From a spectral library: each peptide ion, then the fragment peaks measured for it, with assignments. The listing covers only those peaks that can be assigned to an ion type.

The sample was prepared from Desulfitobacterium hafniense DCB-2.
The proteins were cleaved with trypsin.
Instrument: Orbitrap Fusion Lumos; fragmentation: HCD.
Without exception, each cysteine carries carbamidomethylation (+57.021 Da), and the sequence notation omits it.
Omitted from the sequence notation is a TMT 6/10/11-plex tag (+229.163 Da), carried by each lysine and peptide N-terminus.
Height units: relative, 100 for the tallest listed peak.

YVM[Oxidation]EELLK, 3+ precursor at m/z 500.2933
102.055	19	imm E
136.076	16	imm Y
230.171	100	intact tag
376.278	74	y_1
393.235	25	b_1
464.309	7	a_2
489.363	52	y_2
492.305	44	b_2
575.342	8	b_3-CH4SO
602.447	18	y_3
639.341	12	b_3
704.384	11	b_4-CH4SO
768.383	20	b_4
833.428	10	b_5-CH4SO
897.426	13	b_5
Estimated confidence: secure, 99%

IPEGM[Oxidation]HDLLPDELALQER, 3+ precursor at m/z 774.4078
110.072	48	imm H
158.093	5	y_1-NH3
175.120	18	y_1
185.093	4	internal-PD-CO
213.088	14	internal-PD
230.171	30	intact tag
253.094	28	internal-HD
284.125	6	internal-PEG
304.163	4	y_2
315.261	21	a_1
342.131	25	internal-PDE
343.256	47	b_1
358.162	4	internal-DEL
366.179	4	internal-HDL
415.195	5	y_3-NH3
431.162	4	internal-PEGM[Oxidation]
432.222	5	y_3
455.216	14	internal-LPDE
455.739	8	b_6^2
457.152	4	internal-GM[Oxidation]HD
504.247	4	b_7-H2O^2
513.253	72	b_7^2
526.253	13	internal-PDELA
541.357	4	a_3
545.307	6	y_4
569.353	18	b_3
569.795	6	b_8^2
616.344	10	y_5
626.374	39	b_4
639.338	5	internal-PDELAL
683.249	7	internal-PEGM[Oxidation]HD
709.412	41	b_5-CH4SO
729.429	14	y_6
840.461	4	y_7-H2O
858.472	37	y_7
961.499	5	b_7-CH4SO
973.499	12	y_8
1053.529	5	y_9-NH3
1070.552	100	y_9
1183.637	14	y_10
1296.721	9	y_11
1411.748	5	y_12
Estimated confidence: secure, 99%

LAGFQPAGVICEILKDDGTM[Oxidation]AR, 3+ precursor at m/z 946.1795
101.071	5	imm Q
120.081	16	imm F
158.093	5	y_1-NH3
169.098	8	internal-PA
175.119	22	y_1
226.119	25	internal-QP
230.171	83	intact tag
246.157	9	y_2
276.135	11	y_5^2
290.082	5	internal-CE
315.260	25	a_1
325.188	14	internal-PAGV
343.256	38	b_1
386.298	7	a_2
403.165	6	internal-ICE
414.293	33	b_2
471.315	45	b_3
487.264	78	y_5-CH4SO
551.262	14	y_5
590.389	26	a_4
602.291	36	y_6-CH4SO
618.383	49	b_4
666.290	5	y_6
717.318	12	y_7-CH4SO
718.448	20	a_5
746.442	100	b_5
886.540	6	a_7
914.533	12	b_7
924.844	12	precursor-CH4SO^3
971.553	33	b_8
1042.627	8	a_9
1070.622	20	b_9
1074.577	8	y_8-CH4SO
1143.629	8	b_17^2
1183.708	11	b_10
1187.660	14	y_9-CH4SO
1429.780	4	y_11-CH4SO
1589.819	8	y_12-CH4SO
1702.895	8	y_13-CH4SO
Estimated confidence: secure, 99%

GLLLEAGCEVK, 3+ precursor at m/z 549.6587
102.055	16	imm E
133.044	20	imm C(cam)
190.065	3	internal-GC-CO
218.060	8	internal-GC
230.171	21	intact tag
243.135	5	internal-LE
262.087	6	internal-CE-CO
287.193	10	b_1
289.098	3	internal-AGC
290.082	10	internal-CE
347.104	4	internal-GCE
359.251	2	y_1-NH3
372.283	12	a_2
373.709	2	y_4-H2O^2
376.278	99	y_1
400.278	39	b_2
475.347	75	y_2
485.368	12	a_3
513.363	100	b_3
586.379	14	y_3-H2O
598.452	7	a_4
604.390	46	y_3
626.447	72	b_4
727.495	11	a_5
755.490	81	b_5
764.421	12	y_4
798.533	3	a_6
821.443	15	y_5
826.528	18	b_6
865.539	2	b_7-H2O
883.550	19	b_7
892.481	5	y_6
1015.586	2	a_8
1043.581	2	b_8
1172.624	2	b_9
Estimated confidence: secure, 99%